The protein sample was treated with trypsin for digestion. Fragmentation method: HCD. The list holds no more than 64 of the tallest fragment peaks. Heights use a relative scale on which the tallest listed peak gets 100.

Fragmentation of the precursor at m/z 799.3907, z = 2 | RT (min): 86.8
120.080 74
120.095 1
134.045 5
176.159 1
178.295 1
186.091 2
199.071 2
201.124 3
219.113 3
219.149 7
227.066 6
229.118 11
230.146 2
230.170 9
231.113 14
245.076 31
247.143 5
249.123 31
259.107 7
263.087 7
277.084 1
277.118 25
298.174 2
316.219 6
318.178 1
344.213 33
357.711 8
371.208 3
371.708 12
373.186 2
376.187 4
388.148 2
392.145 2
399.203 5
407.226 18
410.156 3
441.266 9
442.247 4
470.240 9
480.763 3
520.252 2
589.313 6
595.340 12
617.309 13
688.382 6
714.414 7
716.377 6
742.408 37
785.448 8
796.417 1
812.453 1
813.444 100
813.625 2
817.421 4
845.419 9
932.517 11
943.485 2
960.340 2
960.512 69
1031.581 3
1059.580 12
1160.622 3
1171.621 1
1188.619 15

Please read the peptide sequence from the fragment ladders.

Precursor m/z = 799.3907, charge = 2+, neutral mass = 1596.767 Da.

The y ladder begins at 19.018 (water plus a proton) and is read from the C-terminus:
y1 134.045: +115.027 = D
y2 263.087: +129.042 = E
y3 410.156: +147.069 = F
Whole peptide (MH+) minus the last y ion: 1187.62 = residues left unassigned

Series: b; read from: N-terminus; start: a proton (1.007):
b1 344.213: +343.206 = N with the terminal +229.16
b2 441.266: +97.053 = P
b4 595.340: +154.074 = a gap that could be G + P
b5 742.408: +147.068 = F
b6 813.444: +71.036 = A
b7 960.512: +147.068 = F
b8 1059.580: +99.068 = V
b9 1188.619: +129.039 = E
Step from the last b ion to MH+ less water: 391.14 = residues left unassigned

Reading, N- to C-terminus: [+229.1629]-NP[154.074]FAFVEFED (unresolved stretches are given as masses).

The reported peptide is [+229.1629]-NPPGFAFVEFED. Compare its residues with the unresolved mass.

154.074: PG, 154.074 by calculation
The peptide's calculated mass is 1596.766 Da.

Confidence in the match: high
Marked peaks: 134.05 = y1; 263.09 = y2; 410.16 = y3; 344.21 = b1; 441.27 = b2; 595.34 = b4; 742.41 = b5; 813.44 = b6; 960.51 = b7; 1059.58 = b8; 1188.62 = b9; 245.08 = y2-H2O; 392.15 = y3-H2O; 796.42 = b6-NH3; 943.49 = b7-NH3; 316.22 = a1; 714.41 = a5; 785.45 = a6; 932.52 = a7; 1031.58 = a8; 1160.62 = a9; 201.12 = int. VE-CO; 219.11 = int. FA; 219.15 = int. FV-CO; 229.12 = int. VE; 247.14 = int. FV; 249.12 = int. EF-CO; 259.11 = int. EF-H2O; 277.12 = int. EF; 318.18 = int. AFV; 373.19 = int. PGFA; 376.19 = int. FVE; 399.20 = int. PPGF; 470.24 = int. PPGFA; 520.25 = int. PGFAF; 617.31 = int. PPGFAF; 120.08 = imm F; 230.17 = whole tag